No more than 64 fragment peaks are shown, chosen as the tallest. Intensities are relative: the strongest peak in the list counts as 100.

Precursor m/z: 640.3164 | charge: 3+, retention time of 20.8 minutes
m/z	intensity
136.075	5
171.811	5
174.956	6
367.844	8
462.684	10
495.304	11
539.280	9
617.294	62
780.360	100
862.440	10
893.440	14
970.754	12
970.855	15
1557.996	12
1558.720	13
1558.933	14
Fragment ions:
immonium Y: 136.075
b5-NH3: 539.280
y5: 617.294
y6: 780.360
y7: 893.440
y13-H2O: 1558.720
First choice: QTLNVQNNNLYAENQR
Match confidence: 60%
Lower-ranked matches: none of these [40%]

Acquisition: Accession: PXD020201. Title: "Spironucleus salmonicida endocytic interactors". Species sampled: Spironucleus salmonicida. Sample details: extract: native anti-HA co-immunoprecipitation eluate. Protein digestion was performed with trypsin. Recorded on Orbitrap Fusion Lumos.